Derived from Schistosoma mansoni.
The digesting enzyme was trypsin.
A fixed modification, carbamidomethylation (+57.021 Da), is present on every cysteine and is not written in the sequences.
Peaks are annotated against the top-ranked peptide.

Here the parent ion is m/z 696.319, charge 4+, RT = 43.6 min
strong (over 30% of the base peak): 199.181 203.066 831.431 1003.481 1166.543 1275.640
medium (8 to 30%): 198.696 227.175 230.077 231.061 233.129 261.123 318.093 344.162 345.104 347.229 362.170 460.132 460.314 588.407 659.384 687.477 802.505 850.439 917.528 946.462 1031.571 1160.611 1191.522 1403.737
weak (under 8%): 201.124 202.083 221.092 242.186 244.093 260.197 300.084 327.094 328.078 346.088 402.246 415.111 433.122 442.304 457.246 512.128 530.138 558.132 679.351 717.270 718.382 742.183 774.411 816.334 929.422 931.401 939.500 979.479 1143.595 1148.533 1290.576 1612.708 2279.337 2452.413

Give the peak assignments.
260.20 (y2); 347.23 (y3); 460.31 (y4); 588.41 (y5); 687.48 (y6); 802.51 (y7); 917.53 (y8); 1031.57 (y9); 1160.61 (y10); 1275.64 (y11); 1403.74 (y12); 939.50 (y16(2+)); 203.07 (b2); 318.09 (b3); 433.12 (b4); 242.19 (y2-H2O); 442.30 (y4-H2O); 1143.60 (y10-NH3); 300.08 (b3-H2O); 415.11 (b4-H2O); 530.14 (b5-NH3); 344.16 (PYT-H2O internal); 345.10 (DDN internal); 346.09 (DDD internal); 362.17 (PYT internal); 460.13 (DDDN internal); 718.38 (PYTIKD internal)

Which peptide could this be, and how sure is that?
1. SDDDNDDQPYTIKDENDDVKLSIK [0.99]